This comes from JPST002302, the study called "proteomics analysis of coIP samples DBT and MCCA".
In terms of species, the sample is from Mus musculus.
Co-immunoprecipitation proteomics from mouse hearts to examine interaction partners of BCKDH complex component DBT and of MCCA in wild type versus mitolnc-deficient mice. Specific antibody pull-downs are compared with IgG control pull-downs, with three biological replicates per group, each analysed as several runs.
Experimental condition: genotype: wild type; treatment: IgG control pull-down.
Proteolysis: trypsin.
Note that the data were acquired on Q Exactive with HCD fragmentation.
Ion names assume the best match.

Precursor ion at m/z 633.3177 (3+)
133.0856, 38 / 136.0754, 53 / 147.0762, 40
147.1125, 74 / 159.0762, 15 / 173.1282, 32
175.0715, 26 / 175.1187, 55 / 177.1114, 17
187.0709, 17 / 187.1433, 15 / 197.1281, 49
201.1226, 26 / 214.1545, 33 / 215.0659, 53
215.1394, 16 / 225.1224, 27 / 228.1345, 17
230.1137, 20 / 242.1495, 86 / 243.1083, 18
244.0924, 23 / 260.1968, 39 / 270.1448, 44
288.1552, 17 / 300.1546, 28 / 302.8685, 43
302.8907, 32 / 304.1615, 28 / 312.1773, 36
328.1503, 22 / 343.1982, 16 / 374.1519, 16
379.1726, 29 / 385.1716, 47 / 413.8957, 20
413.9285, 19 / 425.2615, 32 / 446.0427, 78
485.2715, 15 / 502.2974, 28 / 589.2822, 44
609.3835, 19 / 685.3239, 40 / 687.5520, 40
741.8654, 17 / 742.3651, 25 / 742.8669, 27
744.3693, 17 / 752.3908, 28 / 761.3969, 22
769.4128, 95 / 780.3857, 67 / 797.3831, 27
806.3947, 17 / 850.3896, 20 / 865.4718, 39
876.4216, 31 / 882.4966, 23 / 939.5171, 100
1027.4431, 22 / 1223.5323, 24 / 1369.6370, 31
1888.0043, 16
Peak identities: 147.0762 -> a2+, 147.1125 -> y1+, 175.0715 -> b2+, 230.1137 -> TGA internal, 242.1495 -> GAL internal, 260.1968 -> y2+, 270.1448 -> b3-H2O+, 288.1552 -> b3+, 343.1982 -> QIT internal, 374.1519 -> QMN internal, 485.2715 -> y4-NH3+, 502.2974 -> y4+, 685.3239 -> y12++, 741.8654 -> y13++, 742.3651 -> y13++ iso1, 742.8669 -> y13++ iso2, 744.3693 -> y6-NH3+, 761.3969 -> y6+, 797.3831 -> y14-NH3++, 876.4216 -> y7+, 1027.4431 -> y8+, 1369.6370 -> y12+
Rank 1: SSIQITGALEDQMNQLK with a sodium ion in place of a proton (+21.982 Da); the site is not settled
Confidence in the match: fairly high
From protein: Alpha-actinin-2 (Actn2, Q9JI91)
Taxon: Mus musculus
Observed mass: 1896.931 Da